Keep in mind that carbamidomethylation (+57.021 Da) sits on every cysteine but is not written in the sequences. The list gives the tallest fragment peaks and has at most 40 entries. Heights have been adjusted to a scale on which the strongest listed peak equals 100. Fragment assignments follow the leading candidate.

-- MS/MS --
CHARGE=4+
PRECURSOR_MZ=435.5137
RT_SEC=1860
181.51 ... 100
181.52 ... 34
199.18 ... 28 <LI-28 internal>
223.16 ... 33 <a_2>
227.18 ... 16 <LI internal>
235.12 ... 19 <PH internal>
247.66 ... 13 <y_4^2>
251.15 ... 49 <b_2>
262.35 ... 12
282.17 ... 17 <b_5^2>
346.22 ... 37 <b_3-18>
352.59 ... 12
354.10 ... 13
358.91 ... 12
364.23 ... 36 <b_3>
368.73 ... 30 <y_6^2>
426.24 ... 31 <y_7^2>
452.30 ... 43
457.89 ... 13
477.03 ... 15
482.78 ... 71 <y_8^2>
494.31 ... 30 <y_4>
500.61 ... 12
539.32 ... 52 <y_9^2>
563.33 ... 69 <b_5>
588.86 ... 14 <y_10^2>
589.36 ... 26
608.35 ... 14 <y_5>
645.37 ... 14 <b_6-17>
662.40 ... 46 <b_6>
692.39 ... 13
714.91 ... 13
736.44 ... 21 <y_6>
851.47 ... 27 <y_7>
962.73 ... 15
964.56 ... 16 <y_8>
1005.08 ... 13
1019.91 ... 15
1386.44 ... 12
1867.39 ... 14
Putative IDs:
  HLIAQVLLDKNPHLK (very high, 99%)
Modified residues: none
Elemental formula: C80H135N23O20
Share of listed intensity explained: 64%
Bonds covered: 9 of 14
Source protein: tRNA (guanine(37)-N1)-methyltransferase (CHLRE_16g672041v5, A0A2K3CU03)
Location: 158-172
Residues the ladder does not order: H1-L2, A4-Q5, P12-K15

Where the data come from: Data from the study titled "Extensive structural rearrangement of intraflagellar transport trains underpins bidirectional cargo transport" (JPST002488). The sample derives from Chlamydomonas reinhardtii. Conditions of this sample: strain: CC-4422 (dhc1b-3, mt+); genotype: dhc1b-3 temperature-sensitive dynein-2 heavy chain mutant; material: cilia; treatment: 34 °C for 10 hours, in situ DSSO cross-linking; medium: Tris-acetate-phosphate (TAP); extract: DSSO cross-linked peptides, size exclusion chromatography fraction; fraction: SEC C4. The protease here was trypsin. Mass spectrometer used: Orbitrap Eclipse.